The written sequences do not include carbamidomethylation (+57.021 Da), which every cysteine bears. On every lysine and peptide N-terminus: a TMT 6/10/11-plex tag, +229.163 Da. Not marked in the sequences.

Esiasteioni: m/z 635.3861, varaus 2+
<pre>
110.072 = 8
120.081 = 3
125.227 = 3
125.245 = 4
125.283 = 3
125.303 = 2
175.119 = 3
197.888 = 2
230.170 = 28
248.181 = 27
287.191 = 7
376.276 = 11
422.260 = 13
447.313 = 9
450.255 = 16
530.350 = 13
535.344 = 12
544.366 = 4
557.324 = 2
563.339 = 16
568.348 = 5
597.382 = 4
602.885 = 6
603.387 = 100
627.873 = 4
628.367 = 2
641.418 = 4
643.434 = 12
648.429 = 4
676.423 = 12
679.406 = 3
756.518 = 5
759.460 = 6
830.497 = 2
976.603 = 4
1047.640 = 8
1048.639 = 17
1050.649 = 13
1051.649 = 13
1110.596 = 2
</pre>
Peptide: GYILM[+15.9949]AK
Posterior probability: 0.99
Other possibilities: none
Modified residues: oxidation on M5
Elemental formula: C53[13C]8H102N10[15N]2O14S
Share of listed intensity explained: 64%
Bonds covered: 6 of 6
Taxon: Gadus morhua
Order not shown by the fragments: none
Identified fragments:
<pre>
110.072 = 8 unknown
120.081 = 3 unknown
125.227 = 3 unknown
125.245 = 4 unknown
125.283 = 3 unknown
125.303 = 2 unknown
175.119 = 3 unknown
197.888 = 2 unknown
230.170 = 28 cleaved tag
248.181 = 27 unknown
287.191 = 7 b1
376.276 = 11 y1
422.260 = 13 a2
447.313 = 9 y2
450.255 = 16 b2
530.350 = 13 y3-CH4SO
535.344 = 12 a3
544.366 = 4 unknown
557.324 = 2 unknown
563.339 = 16 b3
568.348 = 5 unknown
597.382 = 4 unknown
602.885 = 6 unknown
603.387 = 100 prec-CH4SO++
627.873 = 4 unknown
628.367 = 2 unknown
641.418 = 4 unknown
643.434 = 12 y4-CH4SO
648.429 = 4 a4
676.423 = 12 b4
679.406 = 3 unknown
756.518 = 5 y5-CH4SO
759.460 = 6 b5-CH4SO
830.497 = 2 b6-CH4SO
976.603 = 4 unknown
1047.640 = 8 unknown
1048.639 = 17 unknown
1050.649 = 13 unknown
1051.649 = 13 unknown
1110.596 = 2 unknown
</pre>

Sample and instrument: Taxonomy: Gadus morhua. Conditions of this sample: material: liver. The digestion used trypsin. Which instrument and fragmentation? Q Exactive and HCD.